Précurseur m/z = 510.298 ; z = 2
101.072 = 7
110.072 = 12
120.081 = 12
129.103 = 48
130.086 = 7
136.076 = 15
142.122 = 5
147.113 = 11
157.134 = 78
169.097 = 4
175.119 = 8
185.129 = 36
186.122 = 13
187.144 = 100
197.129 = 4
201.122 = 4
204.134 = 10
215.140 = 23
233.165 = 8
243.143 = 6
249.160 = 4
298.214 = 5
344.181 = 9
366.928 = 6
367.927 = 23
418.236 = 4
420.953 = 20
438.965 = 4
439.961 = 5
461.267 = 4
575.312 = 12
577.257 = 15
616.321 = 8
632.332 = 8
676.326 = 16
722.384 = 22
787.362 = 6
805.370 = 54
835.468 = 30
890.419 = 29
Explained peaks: 147.11: y(1), 204.13: y(2), 461.27: y(4), 575.31: y(5), 722.38: y(6), 835.47: y(7), 418.24: y(7)++, 185.13: b(2), 298.21: b(3), 129.10: y(1)-H2O, 130.09: y(1)-NH3, 186.12: y(2)-H2O, 157.13: a(2), 120.08: imm F
Candidate: AILFNKEGK, probability 0.99
PTMs: none
Molecular formula: C47H78N12O13
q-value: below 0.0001
Protein: Glycerol kinase (glpK, P18157)
Residues: 17-25
Observed mass: 1018.581 Da

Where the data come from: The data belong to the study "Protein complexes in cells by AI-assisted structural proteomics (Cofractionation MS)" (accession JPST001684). The sample analysed here came from Bacillus subtilis subsp. subtilis str. 168. Recorded for this sample: strain: 168. Digestion protease: trypsin. The instrument in this experiment was Q Exactive.